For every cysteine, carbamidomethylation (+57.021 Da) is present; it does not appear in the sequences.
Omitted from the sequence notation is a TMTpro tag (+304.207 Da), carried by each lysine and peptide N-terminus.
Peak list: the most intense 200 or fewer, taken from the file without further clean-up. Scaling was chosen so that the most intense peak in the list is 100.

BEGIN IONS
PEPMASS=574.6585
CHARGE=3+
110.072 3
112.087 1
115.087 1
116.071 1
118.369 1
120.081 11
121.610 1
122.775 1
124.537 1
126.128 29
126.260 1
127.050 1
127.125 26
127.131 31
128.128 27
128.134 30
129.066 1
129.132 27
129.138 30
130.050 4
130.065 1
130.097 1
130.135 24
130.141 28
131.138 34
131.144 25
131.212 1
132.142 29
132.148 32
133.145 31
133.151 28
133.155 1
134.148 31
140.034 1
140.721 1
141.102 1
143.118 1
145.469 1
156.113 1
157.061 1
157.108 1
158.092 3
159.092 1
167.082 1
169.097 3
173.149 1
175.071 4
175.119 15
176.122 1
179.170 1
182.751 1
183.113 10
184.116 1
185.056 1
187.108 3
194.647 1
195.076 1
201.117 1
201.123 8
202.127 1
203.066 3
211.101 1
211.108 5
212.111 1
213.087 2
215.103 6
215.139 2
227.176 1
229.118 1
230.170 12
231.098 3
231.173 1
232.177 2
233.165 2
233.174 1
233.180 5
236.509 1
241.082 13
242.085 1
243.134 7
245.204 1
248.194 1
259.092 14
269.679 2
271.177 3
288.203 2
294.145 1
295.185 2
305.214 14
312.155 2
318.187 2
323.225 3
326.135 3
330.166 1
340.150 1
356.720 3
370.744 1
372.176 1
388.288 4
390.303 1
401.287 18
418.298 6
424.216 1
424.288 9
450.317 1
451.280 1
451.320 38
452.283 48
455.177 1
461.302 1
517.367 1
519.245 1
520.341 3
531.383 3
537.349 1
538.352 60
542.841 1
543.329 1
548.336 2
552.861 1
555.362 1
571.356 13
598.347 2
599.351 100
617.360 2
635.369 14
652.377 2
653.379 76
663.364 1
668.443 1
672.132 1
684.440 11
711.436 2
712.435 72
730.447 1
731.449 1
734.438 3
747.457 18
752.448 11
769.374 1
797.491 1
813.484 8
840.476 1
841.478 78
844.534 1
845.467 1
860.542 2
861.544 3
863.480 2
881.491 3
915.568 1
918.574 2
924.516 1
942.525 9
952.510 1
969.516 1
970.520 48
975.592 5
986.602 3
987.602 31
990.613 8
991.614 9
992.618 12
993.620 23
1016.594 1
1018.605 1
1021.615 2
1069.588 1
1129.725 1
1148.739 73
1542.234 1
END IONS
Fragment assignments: 451.320 = y1 +K | 538.352 = y2 +S | 269.679 = y2++ | 653.379 = y3 +D | 752.448 = y4 +V | 881.491 = y5 +E | 452.283 = b1 +F | 599.351 = b2 +F | 712.435 = b3 +L | 841.478 = b4 +E | 970.520 = b5 +E | 1069.588 = b6 +V | 520.341 = y2-H2O | 635.369 = y3-H2O | 318.187 = y3-H2O++ | 734.438 = y4-H2O | 863.480 = y5-H2O | 952.510 = b5-H2O | 424.288 = a1 | 571.356 = a2 | 684.440 = a3 | 813.484 = a4 | 942.525 = a5 | 175.071 = DS-CO internal | 185.056 = DS-H2O internal | 187.108 = VD-CO internal | 201.123 = EV-CO internal | 203.066 = DS internal | 211.108 = EV-H2O internal | 215.103 = VD internal | 215.139 = LE-CO internal | 229.118 = EV internal | 231.098 = EE-CO internal | 241.082 = EE-H2O internal | 243.134 = LE internal | 259.092 = EE internal | 372.176 = LEE internal | 519.245 = FLEE internal | 120.081 = Imm-F | 305.214 = intact tag | 126.128 = tag reporter | 127.125 = tag reporter | 127.131 = tag reporter | 128.128 = tag reporter | 128.134 = tag reporter | 129.132 = tag reporter | 129.138 = tag reporter | 130.135 = tag reporter | 130.141 = tag reporter | 131.138 = tag reporter | 131.144 = tag reporter | 132.142 = tag reporter | 132.148 = tag reporter | 133.145 = tag reporter | 133.151 = tag reporter | 133.155 = tag reporter | 134.148 = tag reporter | 202.127 = EV-CO internal iso1 | 212.111 = EV-H2O internal iso1 | 242.085 = EE-H2O internal iso1
Call: FFLEEVDSK
Reliability: very strong, 99%
Also possible: -
From protein: Complex I assembly factor ACAD9, mitochondrial (ACAD9, A0A9F2R193)
Residues: 69-77
Observed mass: 1720.954 Da

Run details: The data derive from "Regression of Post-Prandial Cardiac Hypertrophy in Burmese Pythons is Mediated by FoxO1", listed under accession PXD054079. The sample material stems from Python bivittatus. Sample details: material: heart ventricle tissue; mixed: pooled feeding timepoints (TMT multiplex). Proteins were cut into peptides with trypsin. The mass spectrometer used for acquisition was Q Exactive HF-X. Processing: isotope clusters collapsed and converted to charge 1; other peaks left as measured.